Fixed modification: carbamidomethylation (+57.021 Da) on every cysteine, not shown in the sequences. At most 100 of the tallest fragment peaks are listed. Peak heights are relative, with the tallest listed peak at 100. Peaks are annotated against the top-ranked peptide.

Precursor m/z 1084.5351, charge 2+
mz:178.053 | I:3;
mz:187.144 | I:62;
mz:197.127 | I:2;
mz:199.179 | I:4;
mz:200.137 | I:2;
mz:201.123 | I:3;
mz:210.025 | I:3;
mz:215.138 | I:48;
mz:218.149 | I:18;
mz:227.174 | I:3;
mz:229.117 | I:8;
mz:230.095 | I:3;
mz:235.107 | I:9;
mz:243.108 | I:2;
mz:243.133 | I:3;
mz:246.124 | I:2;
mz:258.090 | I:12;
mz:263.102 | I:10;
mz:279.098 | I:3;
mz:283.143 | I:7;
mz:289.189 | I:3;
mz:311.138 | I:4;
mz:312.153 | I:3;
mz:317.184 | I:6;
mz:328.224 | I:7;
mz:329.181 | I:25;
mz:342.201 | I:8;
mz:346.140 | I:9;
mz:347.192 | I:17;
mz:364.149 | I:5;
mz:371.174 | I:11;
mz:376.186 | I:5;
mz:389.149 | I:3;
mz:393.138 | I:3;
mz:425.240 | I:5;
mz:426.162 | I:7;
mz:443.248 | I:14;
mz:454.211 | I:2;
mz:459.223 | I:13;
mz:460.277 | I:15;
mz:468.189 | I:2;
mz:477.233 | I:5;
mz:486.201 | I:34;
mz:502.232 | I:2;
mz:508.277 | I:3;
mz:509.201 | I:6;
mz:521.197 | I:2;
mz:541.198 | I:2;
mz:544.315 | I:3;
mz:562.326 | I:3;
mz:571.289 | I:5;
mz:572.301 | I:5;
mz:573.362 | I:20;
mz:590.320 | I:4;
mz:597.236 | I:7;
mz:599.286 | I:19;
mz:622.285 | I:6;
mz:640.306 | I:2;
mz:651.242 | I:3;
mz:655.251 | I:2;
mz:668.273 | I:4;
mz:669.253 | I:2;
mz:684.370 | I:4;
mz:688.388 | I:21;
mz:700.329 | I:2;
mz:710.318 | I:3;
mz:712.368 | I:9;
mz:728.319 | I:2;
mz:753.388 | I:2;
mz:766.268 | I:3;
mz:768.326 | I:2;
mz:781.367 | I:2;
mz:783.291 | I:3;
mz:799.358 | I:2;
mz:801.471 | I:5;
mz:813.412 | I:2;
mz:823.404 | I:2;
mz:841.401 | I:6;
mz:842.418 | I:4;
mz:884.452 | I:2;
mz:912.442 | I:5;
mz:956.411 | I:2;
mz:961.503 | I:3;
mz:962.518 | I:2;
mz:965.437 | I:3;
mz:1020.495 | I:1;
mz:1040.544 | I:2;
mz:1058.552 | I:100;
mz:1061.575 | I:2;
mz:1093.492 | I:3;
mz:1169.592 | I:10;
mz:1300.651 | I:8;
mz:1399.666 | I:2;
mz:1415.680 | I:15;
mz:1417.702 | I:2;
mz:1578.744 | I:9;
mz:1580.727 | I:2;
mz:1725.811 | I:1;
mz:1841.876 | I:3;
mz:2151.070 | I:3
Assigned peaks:
mz,ion
218.149,y2
347.192,y3
460.277,y4
573.362,y5
688.388,y6
801.471,y7
961.503,y8
1058.552,y9
1300.651,y11
1415.680,y12
1578.744,y13
1725.811,y14
215.138,b2
328.224,b3
443.248,b4
590.320,b5
753.388,b6
200.137,y2-H2O
201.123,y2-NH3
329.181,y3-H2O
1040.544,y9-H2O
1169.592,y10-NH3
781.367,y13-NH3^2+
197.127,b2-H2O
425.240,b4-H2O
572.301,b5-H2O
965.437,b8-NH3
1093.492,b9-NH3
187.144,a2
562.326,a5
199.179,internal LI-CO
227.174,internal LI
229.117,internal ID
230.095,internal PC-CO
235.107,internal DF-CO
243.108,internal NQ
243.133,internal IE
258.090,internal PC
263.102,internal DF
279.098,internal YD
283.143,internal FY-CO
311.138,internal FY
342.201,internal LID
371.174,internal PCI
376.186,internal IDF
389.149,internal CID
393.138,internal YDN
426.162,internal DFY
486.201,internal PCID
502.232,internal CIDL
521.197,internal YDNQ
599.286,internal PCIDL
712.368,internal PCIDLI
Top candidate: TLIDFYDNQPCIDLIEAK
Est. probability: 0.99
Mods: only the fixed ones
Formula: C97H150N22O32S
Monoisotopic mass: 2167.0507 Da
Precursor mass error: +2.3 ppm
Cleavages seen: 14 of 17
Cleavage: one end was not made by the enzyme
Order taken from the database: T1-L2, N8-Q9, A17-K18

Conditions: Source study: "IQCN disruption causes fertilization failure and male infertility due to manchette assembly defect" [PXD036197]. The sample comes from Mus musculus. Proteins were digested with trypsin. Which instrument? Q Exactive HF. Where isotope peaks gave a fragment's charge, it was converted to its singly charged m/z.